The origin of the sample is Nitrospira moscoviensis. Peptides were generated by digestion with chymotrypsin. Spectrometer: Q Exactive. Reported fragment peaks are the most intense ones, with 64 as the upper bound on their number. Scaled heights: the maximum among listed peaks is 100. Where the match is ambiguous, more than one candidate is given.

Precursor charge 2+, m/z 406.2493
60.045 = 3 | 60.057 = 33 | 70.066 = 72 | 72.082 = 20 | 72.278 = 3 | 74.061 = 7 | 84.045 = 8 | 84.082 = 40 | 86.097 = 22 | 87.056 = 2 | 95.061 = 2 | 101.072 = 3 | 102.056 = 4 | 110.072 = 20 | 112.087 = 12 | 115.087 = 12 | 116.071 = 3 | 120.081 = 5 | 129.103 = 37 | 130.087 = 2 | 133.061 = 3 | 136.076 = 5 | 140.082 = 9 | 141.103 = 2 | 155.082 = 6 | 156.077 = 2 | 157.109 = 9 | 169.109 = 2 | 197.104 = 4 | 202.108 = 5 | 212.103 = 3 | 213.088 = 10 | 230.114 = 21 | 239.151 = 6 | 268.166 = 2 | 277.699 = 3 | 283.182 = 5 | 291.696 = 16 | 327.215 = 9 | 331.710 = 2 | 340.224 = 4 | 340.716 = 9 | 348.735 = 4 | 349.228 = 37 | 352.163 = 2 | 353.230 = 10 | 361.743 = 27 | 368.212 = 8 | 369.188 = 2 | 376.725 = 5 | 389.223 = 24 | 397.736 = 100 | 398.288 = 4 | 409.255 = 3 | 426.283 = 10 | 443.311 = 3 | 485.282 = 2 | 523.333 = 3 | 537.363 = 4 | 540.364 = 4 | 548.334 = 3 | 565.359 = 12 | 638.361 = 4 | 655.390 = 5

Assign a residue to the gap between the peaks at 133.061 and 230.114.
gap=97.053; residue=proline (P); residue mass=97.053

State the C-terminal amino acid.
N, asparagine.

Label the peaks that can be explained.
- 133.061: y1 +N
- 230.114: y2 +P
- 485.282: y4 +VR
- 655.390: y6 +GI
- 327.215: b3 +RGI
- 426.283: b4 +V
- 291.696: b5++ +R
- 340.224: b6++ +P
- 212.103: y2-H2O
- 213.088: y2-NH3
- 369.188: y3-NH3
- 638.361: y6-NH3
- 197.104: b2-NH3
- 409.255: b4-NH3
- 565.359: b5-NH3
- 283.182: b5-NH3++
- 331.710: b6-NH3++
- 398.288: a4
- 397.736: precursor-NH3++
- 353.230: int(VRP)
- 70.066: imm(P)
- 72.082: imm(V)
- 86.097: imm(L/I)
- 87.056: imm(N)
- 112.087: imm(R-NH3)

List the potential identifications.
RGIVRPN (confidence 0.99)